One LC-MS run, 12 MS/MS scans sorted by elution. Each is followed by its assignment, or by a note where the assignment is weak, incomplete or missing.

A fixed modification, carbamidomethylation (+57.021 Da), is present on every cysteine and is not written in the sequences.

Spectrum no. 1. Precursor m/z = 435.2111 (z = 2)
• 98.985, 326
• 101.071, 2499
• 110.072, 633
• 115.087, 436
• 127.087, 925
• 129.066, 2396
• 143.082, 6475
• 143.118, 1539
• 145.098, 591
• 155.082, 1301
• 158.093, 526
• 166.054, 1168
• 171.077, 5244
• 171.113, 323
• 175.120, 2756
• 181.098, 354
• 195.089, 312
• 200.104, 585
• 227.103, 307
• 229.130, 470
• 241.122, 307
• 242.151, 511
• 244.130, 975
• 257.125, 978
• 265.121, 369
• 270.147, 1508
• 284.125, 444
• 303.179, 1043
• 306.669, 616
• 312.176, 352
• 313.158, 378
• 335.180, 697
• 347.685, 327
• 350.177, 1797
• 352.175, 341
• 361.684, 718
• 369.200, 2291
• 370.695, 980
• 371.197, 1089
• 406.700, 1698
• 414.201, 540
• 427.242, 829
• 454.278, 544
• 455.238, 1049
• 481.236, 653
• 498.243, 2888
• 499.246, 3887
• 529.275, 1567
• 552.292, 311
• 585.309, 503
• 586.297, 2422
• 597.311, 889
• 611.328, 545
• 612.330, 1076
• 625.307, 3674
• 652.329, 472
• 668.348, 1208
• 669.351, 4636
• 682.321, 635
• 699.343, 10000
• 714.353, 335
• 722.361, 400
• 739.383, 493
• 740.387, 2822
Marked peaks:
143.08  a2
158.09  y1-NH3
171.08  b2
175.12  y1
200.10  y4-NH3++
284.13  b3
350.18  y7++
406.70  y8++
529.28  y5
586.30  y6
682.32  y7-NH3
699.34  y7
Likeliest peptide: GP(ox)P(ox)GP(ox)SGPR, speculative, 35% or GP(ox)P(ox)GPSGP(ox)R, speculative, 30%
Too few site-determining ions to place the modification firmly.

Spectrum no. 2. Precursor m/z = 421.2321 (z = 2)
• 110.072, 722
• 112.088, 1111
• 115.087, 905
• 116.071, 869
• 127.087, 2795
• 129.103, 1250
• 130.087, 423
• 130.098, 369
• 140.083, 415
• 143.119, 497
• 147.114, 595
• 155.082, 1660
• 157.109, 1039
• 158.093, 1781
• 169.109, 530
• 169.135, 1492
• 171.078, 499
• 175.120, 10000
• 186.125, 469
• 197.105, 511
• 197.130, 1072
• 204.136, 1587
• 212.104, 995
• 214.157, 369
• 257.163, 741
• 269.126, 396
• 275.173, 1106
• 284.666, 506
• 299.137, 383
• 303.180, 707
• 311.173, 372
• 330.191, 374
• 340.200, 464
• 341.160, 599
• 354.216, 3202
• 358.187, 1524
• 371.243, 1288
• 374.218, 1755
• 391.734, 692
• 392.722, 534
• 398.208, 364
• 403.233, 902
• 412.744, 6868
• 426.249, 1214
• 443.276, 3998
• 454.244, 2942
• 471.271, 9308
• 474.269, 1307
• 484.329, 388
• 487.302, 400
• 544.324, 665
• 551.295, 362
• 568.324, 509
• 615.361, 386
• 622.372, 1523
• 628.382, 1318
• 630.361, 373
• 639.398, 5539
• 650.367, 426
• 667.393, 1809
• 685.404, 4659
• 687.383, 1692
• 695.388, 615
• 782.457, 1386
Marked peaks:
127.09  a2
129.10  y1-H2O
130.09  y1-NH3
147.11  y1
155.08  b2
186.13  y2-H2O
204.14  y2
212.10  b3
257.16  y3-H2O
269.13  b4
275.17  y3
392.72  y10++
403.23  y5
474.27  y6
630.36  y8
687.38  y9
Likeliest peptide: GPGGVAGAAGK, firm, 99%

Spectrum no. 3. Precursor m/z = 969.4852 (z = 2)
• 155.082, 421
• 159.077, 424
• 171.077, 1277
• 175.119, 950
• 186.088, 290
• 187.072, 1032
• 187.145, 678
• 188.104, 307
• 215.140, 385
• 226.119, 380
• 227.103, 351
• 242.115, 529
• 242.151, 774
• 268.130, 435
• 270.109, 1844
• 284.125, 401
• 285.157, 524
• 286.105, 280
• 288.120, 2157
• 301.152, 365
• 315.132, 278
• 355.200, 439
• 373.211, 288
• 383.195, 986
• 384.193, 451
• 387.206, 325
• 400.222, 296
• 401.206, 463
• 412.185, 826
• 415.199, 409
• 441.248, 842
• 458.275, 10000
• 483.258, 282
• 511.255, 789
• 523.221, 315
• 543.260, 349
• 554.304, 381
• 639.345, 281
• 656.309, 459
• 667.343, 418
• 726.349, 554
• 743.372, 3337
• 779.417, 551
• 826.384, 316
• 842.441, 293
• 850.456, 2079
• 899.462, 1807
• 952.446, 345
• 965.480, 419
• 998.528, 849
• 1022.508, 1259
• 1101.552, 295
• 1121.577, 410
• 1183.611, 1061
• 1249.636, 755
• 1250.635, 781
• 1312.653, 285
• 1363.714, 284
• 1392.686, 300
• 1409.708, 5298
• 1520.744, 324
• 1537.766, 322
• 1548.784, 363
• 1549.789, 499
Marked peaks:
159.08  a2
171.08  int. P(ox)G
175.12  y1
186.09  int. GQ
187.07  b2
187.15  int. TL-CO
215.14  int. TL
226.12  int. QP
227.10  int. PE
242.15  int. LQ
270.11  b3-H2O
284.13  int. PEG
285.16  int. GQV
286.11  int. P(ox)GD
288.12  b3
315.13  int. EGQ
373.21  a4
383.20  b4-H2O
401.21  b4
412.19  int. QPEG
441.25  y4-NH3
458.28  y4
511.26  b5-H2O
726.35  y7-NH3
743.37  y7
842.44  y8
899.46  y9
998.53  y10
1183.61  y12
1312.65  y13
1392.69  y14-NH3
1409.71  y14
1520.74  y15-NH3
1537.77  y15
Likeliest peptide: GETLQPEGQVGVP(ox)GDP(ox)GLR, fair, 70%

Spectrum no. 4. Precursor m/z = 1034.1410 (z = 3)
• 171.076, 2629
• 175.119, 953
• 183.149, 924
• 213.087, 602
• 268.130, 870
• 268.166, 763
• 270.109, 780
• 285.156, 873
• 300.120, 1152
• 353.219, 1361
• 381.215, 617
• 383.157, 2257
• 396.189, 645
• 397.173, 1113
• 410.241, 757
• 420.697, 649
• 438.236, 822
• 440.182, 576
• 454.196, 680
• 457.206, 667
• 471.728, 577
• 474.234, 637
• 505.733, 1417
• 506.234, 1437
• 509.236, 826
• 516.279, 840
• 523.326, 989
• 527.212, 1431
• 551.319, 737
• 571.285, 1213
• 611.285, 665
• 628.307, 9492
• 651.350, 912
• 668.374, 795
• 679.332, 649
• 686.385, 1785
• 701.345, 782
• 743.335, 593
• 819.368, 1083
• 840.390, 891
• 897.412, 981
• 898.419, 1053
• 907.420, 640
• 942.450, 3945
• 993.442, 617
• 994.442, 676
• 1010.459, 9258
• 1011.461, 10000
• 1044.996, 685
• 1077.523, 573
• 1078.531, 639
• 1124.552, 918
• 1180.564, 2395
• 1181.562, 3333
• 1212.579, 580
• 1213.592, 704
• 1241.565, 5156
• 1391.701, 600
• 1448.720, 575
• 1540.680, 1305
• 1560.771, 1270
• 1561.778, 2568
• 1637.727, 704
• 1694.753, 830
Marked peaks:
175.12  y1
268.17  b3
410.24  a5
438.24  b5
471.73  y10++
701.35  y7
819.37  y17++
942.45  y10
1241.57  y13
1540.68  y16
1560.77  b17
1637.73  y17
1694.75  y18
Likeliest peptide: GLPGP(ox)P(ox)GAP(ox)GPQGFQGPP(ox)GEP(ox)GEP(ox)GASGPMGPR, speculative, 25% or GLP(ox)GPP(ox)GAPGP(ox)QGFQGPP(ox)GEP(ox)GEP(ox)GASGPMGPR, speculative, 10%
Too few site-determining ions to place the modification firmly.

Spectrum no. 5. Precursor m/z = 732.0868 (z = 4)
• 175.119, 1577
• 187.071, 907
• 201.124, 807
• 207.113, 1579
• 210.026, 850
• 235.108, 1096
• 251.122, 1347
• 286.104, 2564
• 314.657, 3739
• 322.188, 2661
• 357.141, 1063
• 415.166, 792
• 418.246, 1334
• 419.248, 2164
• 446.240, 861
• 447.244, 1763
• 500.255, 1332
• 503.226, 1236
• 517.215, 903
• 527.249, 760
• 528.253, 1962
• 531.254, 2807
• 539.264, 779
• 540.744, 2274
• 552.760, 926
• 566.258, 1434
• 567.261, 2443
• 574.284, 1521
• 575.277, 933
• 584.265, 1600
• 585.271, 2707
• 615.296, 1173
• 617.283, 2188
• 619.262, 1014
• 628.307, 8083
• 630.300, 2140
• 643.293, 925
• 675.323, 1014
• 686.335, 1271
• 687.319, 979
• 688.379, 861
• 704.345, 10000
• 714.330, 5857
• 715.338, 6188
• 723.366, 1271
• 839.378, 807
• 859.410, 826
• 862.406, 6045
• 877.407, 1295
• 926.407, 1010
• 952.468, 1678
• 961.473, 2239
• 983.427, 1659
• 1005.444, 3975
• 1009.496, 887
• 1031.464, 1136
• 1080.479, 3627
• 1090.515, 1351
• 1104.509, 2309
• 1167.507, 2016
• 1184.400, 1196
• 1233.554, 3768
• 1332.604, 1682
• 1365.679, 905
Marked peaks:
175.12  y1
207.11  a2
235.11  b2
322.19  y2
540.74  y9++
566.26  y4
584.27  y10++
839.38  y6
859.41  b8
926.41  y7
983.43  y8
1005.44  y19++
1031.46  b10
1080.48  y9
1167.51  y10
Likeliest peptide: SFLMHTAAGDEGGGQSLVSPGSCLEDFR, good, 90%

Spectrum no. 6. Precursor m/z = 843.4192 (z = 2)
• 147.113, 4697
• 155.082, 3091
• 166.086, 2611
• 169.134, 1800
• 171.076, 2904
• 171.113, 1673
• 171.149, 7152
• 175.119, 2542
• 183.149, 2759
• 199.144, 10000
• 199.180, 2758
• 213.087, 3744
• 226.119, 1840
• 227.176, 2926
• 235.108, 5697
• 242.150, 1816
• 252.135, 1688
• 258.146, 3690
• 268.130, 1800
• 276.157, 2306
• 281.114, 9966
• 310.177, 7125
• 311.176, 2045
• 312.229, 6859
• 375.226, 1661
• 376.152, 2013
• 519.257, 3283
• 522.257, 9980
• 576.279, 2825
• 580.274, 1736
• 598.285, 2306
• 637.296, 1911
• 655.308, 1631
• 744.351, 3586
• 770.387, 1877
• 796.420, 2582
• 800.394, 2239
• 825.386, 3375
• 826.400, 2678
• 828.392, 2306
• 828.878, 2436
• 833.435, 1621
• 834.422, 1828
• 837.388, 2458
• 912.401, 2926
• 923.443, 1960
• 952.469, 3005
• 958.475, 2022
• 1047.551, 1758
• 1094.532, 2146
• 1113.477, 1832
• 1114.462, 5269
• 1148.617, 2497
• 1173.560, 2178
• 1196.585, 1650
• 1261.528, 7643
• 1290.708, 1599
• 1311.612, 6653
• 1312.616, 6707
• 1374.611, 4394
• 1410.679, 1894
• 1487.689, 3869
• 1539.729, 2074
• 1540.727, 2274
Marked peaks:
147.11  y1
171.15  a2
199.14  b2
258.15  y2-H2O
276.16  y2
312.23  b3
375.23  y3
744.35  y13++
796.42  b7
834.42  parent-H2O++
1114.46  y10
1196.59  b11
1261.53  y11
1311.61  b12
1312.62  b12 M+1
1374.61  y12
1410.68  b13
1487.69  y13
1539.73  b14
1540.73  b14 M+1
Likeliest peptide: VVLLFSDGLDDDVEK and a sodium ion in place of a proton (+21.982 Da), position not fixed by the fragments, good, 90%

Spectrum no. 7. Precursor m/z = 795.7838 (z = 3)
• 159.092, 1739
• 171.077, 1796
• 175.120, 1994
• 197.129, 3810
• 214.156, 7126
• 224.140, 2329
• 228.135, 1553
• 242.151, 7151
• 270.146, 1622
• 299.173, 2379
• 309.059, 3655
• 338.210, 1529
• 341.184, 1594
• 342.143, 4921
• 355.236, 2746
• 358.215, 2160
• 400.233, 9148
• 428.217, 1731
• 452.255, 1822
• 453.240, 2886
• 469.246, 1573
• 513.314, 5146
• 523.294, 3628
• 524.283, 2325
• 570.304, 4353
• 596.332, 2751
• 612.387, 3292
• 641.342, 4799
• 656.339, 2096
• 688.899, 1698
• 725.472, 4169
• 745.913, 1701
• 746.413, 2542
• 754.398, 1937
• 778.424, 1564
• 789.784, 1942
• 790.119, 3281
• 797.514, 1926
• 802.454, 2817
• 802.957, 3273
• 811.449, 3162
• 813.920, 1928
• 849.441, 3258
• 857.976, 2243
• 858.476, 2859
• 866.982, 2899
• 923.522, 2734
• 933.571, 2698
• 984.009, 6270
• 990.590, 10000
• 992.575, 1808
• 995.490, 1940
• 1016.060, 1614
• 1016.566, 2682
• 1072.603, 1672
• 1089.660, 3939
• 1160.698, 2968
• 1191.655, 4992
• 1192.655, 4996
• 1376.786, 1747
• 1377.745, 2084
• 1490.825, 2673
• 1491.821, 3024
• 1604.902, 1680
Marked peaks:
175.12  y1
214.16  a2
224.14  b2-H2O
228.14  int. IN
242.15  b2
338.21  b3-NH3
355.24  b3
400.23  y4
428.22  int. N(deam)ALQ
452.26  b4-H2O
453.24  b4-NH3
513.31  y5
523.29  b5-H2O
612.39  y6
725.47  y7
745.91  y15++
746.41  y15++ M+1
789.78  parent-H2O+++
790.12  parent-H2O+++ M+1
802.45  y16++
802.96  y16++ M+1
857.98  y17-NH3++
858.48  y17-NH3++ M+1
933.57  y9
990.59  y10
1016.06  y20++
1016.57  y20++ M+1
1072.60  y21++
1089.66  y11
1160.70  y12
1376.79  y14
1377.75  b13-H2O
1490.83  y15
1491.82  y15 M+1
Likeliest peptide: QLIN(deam)ALQINN(deam)TAVGHALVLPAGR, tentative, 45% or QLINALQ(deam)INN(deam)TAVGHALVLPAGR, speculative, 35% or QLIN(deam)ALQIN(deam)NTAVGHALVLPAGR, speculative, 5% or QLINALQIN(deam)N(deam)TAVGHALVLPAGR, speculative, 5%
Too few site-determining ions to place the modification firmly.

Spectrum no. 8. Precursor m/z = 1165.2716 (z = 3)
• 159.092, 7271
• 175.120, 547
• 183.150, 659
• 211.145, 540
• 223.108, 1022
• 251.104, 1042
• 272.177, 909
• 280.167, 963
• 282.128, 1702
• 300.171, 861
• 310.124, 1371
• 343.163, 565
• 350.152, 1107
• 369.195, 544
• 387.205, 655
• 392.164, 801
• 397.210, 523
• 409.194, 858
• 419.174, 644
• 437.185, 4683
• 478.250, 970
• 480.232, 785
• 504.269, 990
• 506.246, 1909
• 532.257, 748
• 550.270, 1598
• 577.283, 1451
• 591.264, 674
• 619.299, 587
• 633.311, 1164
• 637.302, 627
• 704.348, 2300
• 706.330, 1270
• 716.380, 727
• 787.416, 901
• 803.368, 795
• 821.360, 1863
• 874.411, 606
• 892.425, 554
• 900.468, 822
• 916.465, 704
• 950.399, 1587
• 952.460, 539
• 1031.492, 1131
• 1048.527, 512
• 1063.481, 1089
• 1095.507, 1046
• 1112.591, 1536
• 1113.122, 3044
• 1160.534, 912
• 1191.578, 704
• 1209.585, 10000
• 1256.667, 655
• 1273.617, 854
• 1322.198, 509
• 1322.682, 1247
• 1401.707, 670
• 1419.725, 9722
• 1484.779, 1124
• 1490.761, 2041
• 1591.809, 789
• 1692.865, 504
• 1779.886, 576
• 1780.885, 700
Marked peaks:
175.12  y1
397.21  b4
1048.53  y9-NH3
1113.12  y20++
1256.67  y23++
1322.20  y24++
1484.78  y27++
Likeliest peptide: EPVAEPDIMATN(deam)GVVHVITNVLQPPAN(deam)RPQER, speculative, 35% or EPVAEPDIMATN(deam)GVVHVITNVLQPPANRPQ(deam)ER, speculative, 15% or EPVAEPDIMATN(deam)GVVHVITN(deam)VLQPPANRPQER, speculative, 5%
Too few site-determining ions to place the modification firmly.

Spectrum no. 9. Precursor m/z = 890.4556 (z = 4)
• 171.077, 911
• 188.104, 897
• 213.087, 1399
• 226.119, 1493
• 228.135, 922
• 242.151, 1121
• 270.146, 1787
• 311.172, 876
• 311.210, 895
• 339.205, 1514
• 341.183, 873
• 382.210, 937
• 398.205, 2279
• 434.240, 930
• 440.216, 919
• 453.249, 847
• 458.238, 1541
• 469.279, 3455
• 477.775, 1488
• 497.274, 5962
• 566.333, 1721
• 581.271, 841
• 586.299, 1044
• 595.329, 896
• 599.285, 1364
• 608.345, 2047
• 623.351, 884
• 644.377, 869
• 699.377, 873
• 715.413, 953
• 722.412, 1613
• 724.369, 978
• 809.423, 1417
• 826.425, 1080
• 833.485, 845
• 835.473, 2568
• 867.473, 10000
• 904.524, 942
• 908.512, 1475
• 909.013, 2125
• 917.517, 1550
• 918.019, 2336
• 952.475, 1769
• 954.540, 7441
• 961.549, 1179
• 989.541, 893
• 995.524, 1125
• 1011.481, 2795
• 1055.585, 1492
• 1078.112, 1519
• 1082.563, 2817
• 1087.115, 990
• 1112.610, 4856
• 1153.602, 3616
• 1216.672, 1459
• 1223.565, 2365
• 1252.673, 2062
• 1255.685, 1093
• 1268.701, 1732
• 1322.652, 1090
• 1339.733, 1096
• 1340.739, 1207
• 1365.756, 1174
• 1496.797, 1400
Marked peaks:
226.12  int. AGP
434.24  y8++
440.22  int. PDVQ
458.24  y4
581.27  b7-H2O
586.30  y5
599.29  b7
699.38  y6
809.42  b9
867.47  y8
995.52  y9
1011.48  b11
1082.56  y10
1153.60  y11
1223.57  b13
1252.67  y12
1365.76  y13
1496.80  y14
Likeliest peptide: TAGPQGSPLSDPDVQITGNNIMLVASQPALQGPER, good, 90%

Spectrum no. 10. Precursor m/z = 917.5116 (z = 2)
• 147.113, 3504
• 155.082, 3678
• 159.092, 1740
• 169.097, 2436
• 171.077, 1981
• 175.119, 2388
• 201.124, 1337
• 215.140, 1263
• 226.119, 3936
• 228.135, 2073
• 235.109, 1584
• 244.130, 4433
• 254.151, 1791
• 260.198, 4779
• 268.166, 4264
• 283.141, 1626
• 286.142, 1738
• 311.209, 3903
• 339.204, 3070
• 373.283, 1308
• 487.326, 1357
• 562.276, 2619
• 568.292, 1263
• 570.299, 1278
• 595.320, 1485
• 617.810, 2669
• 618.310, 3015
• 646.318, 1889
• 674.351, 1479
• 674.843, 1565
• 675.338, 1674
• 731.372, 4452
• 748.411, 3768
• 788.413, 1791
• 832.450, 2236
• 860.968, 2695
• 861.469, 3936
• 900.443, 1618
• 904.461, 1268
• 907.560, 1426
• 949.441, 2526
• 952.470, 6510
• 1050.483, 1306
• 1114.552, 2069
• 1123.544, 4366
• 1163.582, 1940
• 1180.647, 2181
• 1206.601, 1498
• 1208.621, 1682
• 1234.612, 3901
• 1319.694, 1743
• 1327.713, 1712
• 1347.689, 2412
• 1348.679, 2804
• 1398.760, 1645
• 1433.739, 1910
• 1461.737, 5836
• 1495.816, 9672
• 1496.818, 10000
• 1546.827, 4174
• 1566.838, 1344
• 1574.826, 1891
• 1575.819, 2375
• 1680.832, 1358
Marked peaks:
147.11  y1
226.12  int. GPA
260.20  y2
268.17  b3
311.21  a4
339.20  b4
373.28  y3
487.33  y4
748.41  y14++
832.45  y16++
860.97  y17++
861.47  y17++ M+1
949.44  b10
1050.48  b11
1163.58  b12
1180.65  y11
1234.61  b13
1319.69  a14
1327.71  y12
1347.69  b14
1398.76  y13
1433.74  a15
1461.74  b15
1495.82  y14
1496.82  y14 M+1
1546.83  a16
1566.84  y15
1574.83  b16
1575.82  b16 M+1
Likeliest peptide: IGPAPAFTGDTIALNIIK plus a sodium ion in place of a proton (+21.982 Da), site not determined, good, 90%

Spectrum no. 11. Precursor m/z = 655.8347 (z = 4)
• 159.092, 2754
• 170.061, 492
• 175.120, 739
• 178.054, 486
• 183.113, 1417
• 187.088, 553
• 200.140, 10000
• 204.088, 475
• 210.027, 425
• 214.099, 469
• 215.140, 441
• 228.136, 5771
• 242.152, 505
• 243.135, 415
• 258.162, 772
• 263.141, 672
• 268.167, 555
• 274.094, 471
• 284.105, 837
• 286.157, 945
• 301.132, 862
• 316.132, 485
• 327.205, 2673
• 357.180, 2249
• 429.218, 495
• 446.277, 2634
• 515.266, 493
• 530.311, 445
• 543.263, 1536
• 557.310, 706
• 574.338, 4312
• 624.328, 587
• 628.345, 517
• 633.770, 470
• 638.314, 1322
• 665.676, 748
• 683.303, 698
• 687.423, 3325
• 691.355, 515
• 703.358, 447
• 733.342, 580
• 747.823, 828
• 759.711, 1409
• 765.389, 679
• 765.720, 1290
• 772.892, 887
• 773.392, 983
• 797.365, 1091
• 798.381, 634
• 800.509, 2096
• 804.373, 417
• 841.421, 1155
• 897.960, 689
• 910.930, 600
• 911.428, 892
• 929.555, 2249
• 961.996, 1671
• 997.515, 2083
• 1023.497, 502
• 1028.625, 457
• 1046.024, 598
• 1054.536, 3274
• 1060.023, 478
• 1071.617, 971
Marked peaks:
159.09  Imm-W
175.12  y1
200.14  a2
215.14  int. LT
228.14  b2
242.15  int. IQ
243.14  int. EI
258.16  y2-H2O
286.16  int. VW
301.13  int. WN
327.21  b3
446.28  y4
557.31  y5-NH3
574.34  y5
687.42  y6
691.36  y12++
703.36  y19+++
765.39  y20+++
765.72  y20+++ M+1
772.89  y13++
773.39  y13++ M+1
800.51  y7
841.42  y14++
897.96  y15++
910.93  b16++
911.43  b16++ M+1
929.56  y8
962.00  y17++
997.52  y18++
1028.63  y9
1046.02  y19-NH3++
1054.54  y19++
Likeliest peptide: NLVWNAGALHYSDEVEIIQGLTR and a sodium ion in place of a proton (+21.982 Da), position not fixed by the fragments, good, 90%

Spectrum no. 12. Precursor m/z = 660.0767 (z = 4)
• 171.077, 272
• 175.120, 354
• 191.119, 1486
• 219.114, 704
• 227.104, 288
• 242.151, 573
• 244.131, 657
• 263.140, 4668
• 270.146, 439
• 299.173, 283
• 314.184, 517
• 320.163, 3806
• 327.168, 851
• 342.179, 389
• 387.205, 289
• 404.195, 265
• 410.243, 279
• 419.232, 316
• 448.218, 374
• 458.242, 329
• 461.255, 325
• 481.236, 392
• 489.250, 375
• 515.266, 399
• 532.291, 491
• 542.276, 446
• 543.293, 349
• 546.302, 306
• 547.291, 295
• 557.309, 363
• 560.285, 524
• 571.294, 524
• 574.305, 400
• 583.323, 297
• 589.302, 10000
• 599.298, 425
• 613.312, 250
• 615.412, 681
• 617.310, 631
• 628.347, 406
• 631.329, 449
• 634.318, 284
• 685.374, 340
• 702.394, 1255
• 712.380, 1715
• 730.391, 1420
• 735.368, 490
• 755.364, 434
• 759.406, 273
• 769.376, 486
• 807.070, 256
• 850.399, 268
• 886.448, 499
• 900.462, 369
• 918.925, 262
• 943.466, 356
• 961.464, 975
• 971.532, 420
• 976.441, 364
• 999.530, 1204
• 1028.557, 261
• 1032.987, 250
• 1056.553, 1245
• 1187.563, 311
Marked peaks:
175.12  y1
191.12  a2
219.11  b2
314.18  b3-H2O
448.22  y4
481.24  y9++
543.29  b10++
547.29  y5
634.32  y6
735.37  y7
769.38  y21+++
807.07  y22+++
850.40  y15++
918.93  y16++
961.46  y9
976.44  y17++
1032.99  y18++
1187.56  y11
Likeliest peptide: AFLGALLDHFEITPEPETSVTGDR, carrying a sodium ion in place of a proton (+21.982 Da) at an undetermined site, good, 90%

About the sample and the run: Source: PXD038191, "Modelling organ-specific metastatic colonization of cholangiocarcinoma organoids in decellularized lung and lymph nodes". Sample origin: Homo sapiens. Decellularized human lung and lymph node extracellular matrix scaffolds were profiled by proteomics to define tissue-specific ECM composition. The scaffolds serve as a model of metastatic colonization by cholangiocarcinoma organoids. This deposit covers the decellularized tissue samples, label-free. The sample: material: decellularized lung tissue. enzyme=trypsin. The spectra come from Orbitrap Fusion Lumos, and fragmentation was by HCD.